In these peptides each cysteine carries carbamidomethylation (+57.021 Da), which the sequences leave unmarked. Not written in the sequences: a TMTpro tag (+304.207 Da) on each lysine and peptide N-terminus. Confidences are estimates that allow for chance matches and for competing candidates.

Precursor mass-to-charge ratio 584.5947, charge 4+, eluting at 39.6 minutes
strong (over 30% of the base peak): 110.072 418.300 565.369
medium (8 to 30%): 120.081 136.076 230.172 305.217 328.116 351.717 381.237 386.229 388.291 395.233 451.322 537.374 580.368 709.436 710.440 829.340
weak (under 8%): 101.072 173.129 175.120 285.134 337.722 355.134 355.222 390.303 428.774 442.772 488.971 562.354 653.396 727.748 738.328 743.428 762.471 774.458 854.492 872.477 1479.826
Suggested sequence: LFHSLEKEYEK (99%)
Mods: only the fixed ones
Elemental formula: C90[13C]21H174N18[15N]6O29
Calculated monoisotopic mass: 2334.3405 Da
Precursor mass error: +3.9 ppm
Backbone bonds with an ion: 8 of 10
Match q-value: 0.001
Protein match: Protein Hook homolog 3 (Hook3, Q8BUK6)
Protein positions: 643-653
Species: Mus musculus
Stretches of unproven order: L5-K7
Annotation:
y1: 451.322
y2: 580.368
y3: 743.428
y4: 872.477
b1: 418.300
b2: 565.369
b3^2: 351.717
b4^2: 395.233
y2-H2O: 562.354
b4-H2O^2: 386.229
b5-H2O^2: 442.772
a1: 390.303
a2: 537.374
internal-FH: 285.134
internal-SLEK: 762.471
imm H: 110.072
imm F: 120.081
imm Y: 136.076
intact tag: 305.217

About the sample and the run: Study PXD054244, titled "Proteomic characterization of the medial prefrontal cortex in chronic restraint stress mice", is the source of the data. Material from Mus musculus was analysed. Sample conditions: material: medial prefrontal cortex. Cleaved with trypsin. Recorded on Orbitrap Fusion Lumos.